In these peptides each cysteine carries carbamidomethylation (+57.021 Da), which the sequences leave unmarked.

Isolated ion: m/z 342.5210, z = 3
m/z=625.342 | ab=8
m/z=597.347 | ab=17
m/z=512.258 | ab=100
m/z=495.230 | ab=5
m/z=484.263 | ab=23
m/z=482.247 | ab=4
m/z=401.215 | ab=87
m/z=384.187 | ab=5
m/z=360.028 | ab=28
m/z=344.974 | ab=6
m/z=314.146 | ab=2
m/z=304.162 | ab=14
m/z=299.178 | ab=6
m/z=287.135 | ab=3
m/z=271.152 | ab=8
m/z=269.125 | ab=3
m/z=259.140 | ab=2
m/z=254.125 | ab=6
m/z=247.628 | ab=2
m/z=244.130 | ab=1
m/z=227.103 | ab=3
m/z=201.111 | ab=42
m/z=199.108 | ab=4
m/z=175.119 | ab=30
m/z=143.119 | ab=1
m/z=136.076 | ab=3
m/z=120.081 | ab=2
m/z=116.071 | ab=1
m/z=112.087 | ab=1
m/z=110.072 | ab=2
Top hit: NRPSGIPER
Assignment confidence: confident, 99%
Other possibilities: none in contention
Modifications: none
Chemical formula: C42H72N16O14
Calculated mass: 1024.5414 Da
Explained intensity: 86%
Bonds covered: 5 of 8
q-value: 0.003
Specificity: one end was not made by the enzyme
Residues the ladder does not order: N1-R2, P3-G5
Peak labels: imm. R-NH3 112.087; y1 175.119; int(PE-CO) 199.108; y3²⁺ 201.111; int(PE) 227.103; b5-H2O²⁺ 247.628; b2-NH3 254.125; b2 271.152; y2-NH3 287.135; y2 304.162; y3-NH3 384.187; y3 401.215; a5 484.263; b5-NH3 495.230; b5 512.258; a6 597.347; b6 625.342

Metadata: Species sampled: Homo sapiens. Experimental condition: material: amniotic fluid. Protease: trypsin. Spectrometer: Orbitrap Exploris 480.